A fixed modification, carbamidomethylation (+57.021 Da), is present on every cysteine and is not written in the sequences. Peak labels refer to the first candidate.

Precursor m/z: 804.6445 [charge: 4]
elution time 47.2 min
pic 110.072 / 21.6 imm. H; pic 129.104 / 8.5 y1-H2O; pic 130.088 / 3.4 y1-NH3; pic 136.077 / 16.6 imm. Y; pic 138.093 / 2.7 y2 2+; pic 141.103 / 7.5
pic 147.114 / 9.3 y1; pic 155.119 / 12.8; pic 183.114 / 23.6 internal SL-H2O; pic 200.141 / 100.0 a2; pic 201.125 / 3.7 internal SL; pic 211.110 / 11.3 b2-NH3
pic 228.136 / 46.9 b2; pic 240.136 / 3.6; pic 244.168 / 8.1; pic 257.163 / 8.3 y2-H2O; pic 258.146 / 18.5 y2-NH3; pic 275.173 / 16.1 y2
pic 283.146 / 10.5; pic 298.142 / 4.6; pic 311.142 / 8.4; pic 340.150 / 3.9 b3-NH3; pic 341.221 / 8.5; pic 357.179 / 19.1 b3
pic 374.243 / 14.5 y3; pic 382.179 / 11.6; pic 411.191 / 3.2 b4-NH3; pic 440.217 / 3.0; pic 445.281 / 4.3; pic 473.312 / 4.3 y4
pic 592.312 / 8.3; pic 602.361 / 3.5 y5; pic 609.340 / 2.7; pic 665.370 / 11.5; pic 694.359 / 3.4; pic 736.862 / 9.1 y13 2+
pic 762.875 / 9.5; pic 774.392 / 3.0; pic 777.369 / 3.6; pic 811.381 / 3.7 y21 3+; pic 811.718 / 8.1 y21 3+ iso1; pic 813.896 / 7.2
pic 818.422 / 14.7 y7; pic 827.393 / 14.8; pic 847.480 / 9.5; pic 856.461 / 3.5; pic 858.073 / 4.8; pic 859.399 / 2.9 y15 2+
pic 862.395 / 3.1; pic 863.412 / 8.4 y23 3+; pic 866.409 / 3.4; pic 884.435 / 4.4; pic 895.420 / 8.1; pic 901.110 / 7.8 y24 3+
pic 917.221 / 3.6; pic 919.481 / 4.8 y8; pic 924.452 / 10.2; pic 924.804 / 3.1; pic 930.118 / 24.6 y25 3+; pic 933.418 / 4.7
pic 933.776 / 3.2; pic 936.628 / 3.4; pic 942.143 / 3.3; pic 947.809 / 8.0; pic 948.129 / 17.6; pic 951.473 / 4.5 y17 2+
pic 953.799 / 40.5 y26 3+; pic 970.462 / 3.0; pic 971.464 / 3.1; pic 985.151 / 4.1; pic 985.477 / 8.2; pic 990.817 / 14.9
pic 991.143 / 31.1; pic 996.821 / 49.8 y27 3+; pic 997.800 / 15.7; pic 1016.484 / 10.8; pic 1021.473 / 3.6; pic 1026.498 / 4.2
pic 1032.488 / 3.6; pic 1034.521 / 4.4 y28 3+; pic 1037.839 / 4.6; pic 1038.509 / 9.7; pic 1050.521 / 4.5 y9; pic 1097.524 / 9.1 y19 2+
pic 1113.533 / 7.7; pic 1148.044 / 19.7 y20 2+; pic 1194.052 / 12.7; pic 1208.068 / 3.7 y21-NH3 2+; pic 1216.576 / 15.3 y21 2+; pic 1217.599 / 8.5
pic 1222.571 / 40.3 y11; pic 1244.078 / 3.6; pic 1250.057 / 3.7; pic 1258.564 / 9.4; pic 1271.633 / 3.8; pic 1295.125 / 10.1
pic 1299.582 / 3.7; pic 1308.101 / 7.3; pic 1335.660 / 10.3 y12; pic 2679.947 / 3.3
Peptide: NLEASLGVHTYELAMNHLGDMTSEEVVQK - very high, 99%
Mods: none; Elemental formula: C137H219N37O48S2; Calculated monoisotopic mass: 3214.5275 Da; Precursor mass error: +6.7 ppm; Intensity explained: 59%; Protein match: Cathepsin K (CTSK, P43235); Neutral mass: 3214.549 Da

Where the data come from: The specimen is from Homo sapiens. How were the ions fragmented? By HCD.